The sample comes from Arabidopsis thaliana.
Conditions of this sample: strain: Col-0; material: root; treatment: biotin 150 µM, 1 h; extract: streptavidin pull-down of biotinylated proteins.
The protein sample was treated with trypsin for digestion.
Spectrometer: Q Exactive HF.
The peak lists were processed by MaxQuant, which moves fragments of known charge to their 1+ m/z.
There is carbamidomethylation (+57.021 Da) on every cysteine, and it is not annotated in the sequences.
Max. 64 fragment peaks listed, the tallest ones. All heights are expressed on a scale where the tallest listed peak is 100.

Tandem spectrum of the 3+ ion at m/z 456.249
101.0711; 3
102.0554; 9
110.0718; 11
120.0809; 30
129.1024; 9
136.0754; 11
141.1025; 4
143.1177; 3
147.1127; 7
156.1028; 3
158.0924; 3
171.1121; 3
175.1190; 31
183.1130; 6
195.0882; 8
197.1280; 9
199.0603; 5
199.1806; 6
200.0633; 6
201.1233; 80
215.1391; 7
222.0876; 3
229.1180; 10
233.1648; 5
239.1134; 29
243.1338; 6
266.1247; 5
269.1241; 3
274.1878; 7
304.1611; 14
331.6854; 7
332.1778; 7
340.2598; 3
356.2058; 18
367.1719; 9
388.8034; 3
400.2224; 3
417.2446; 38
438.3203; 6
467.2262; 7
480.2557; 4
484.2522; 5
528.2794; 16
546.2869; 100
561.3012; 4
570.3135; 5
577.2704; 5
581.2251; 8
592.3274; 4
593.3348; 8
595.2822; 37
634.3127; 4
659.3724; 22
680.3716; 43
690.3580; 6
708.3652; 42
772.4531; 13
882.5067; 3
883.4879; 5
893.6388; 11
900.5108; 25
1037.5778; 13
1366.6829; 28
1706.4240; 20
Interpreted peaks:
* 175.12 = y1 +R
* 304.16 = y2 +E
* 417.24 = y3 +L
* 546.29 = y4 +E
* 659.37 = y5 +I
* 772.45 = y6 +L
* 900.51 = y7 +Q
* 1037.58 = y8 +H
* 229.12 = b2 +DL
* 467.23 = b4 +TH
* 595.28 = b5 +Q
* 708.37 = b6 +L
* 158.09 = y1-NH3
* 400.22 = y3-NH3
* 528.28 = y4-H2O
* 882.51 = y7-H2O
* 883.49 = y7-NH3
* 561.30 = y9-NH3^2
* 577.27 = b5-H2O
* 690.36 = b6-H2O
* 201.12 = a2
* 680.37 = a6
* 197.13 = int(LT-H2O)
* 215.14 = int(LT)
* 239.11 = int(TH)
* 243.13 = int(IE)
* 266.12 = int(HQ)
* 367.17 = int(THQ)
* 480.26 = int(LTHQ)
* 101.07 = Imm-Q
* 102.06 = Imm-E
* 110.07 = Imm-H
Top hit: DLTHQLIELER - very strong
Modified residues: none
Matched intensity: 71%
Neutral mass: 1365.725 Da
Stretches of unproven order: D1-L2